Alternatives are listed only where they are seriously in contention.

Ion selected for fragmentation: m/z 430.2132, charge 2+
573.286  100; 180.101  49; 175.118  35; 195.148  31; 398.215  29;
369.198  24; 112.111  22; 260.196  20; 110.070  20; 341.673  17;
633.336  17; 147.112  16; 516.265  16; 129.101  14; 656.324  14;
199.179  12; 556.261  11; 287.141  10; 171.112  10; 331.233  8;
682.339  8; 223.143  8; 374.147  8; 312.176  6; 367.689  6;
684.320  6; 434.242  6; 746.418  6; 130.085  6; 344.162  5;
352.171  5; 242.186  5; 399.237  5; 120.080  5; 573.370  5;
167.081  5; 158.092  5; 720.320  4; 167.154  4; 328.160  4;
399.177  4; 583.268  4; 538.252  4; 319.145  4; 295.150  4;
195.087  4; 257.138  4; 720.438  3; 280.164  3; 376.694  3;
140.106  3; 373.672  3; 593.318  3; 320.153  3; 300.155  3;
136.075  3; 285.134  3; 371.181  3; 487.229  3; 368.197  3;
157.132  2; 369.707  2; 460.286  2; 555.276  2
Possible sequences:
1) [+26.0157]-LM[+15.9949]GFGHR (prob. 90%)
Monoisotopic mass: 858.4170 Da
Intensity explained: 51%
Backbone bonds with an ion: 6 of 6
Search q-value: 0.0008
Taxon: Flavobacterium johnsoniae
Order not shown by the fragments: none
Identified fragments: 573.286 -> y5+, 175.118 -> y1+, 398.215 -> p-CH4SO++, 369.198 -> y3+, 112.111 -> a1+, 110.070 -> immonium H, 516.265 -> y4+, 656.324 -> y6-CH4SO+, 556.261 -> y5-NH3+, 287.141 -> b2+, 223.143 -> b2-CH4SO+, 312.176 -> y2+, 344.162 -> b3+, 352.171 -> y3-NH3+, 120.080 -> immonium F, 158.092 -> y1-NH3+, 720.320 -> y6+, 399.177 -> internal GFGH, 295.150 -> y2-NH3+, 195.087 -> internal GH, 280.164 -> b3-CH4SO+, 140.106 -> b1+

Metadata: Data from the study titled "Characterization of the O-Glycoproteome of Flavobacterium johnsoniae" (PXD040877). This one is from Flavobacterium johnsoniae UW101. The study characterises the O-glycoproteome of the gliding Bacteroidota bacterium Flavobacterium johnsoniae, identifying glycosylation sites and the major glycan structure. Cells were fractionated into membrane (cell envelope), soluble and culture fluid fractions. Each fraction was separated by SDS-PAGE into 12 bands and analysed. The sample: strain: UW101; material: soluble fraction; extract: SDS-PAGE gel bands, trypsin digest. The peptides come from proteins digested with trypsin. Spectrometer: Orbitrap Fusion Lumos.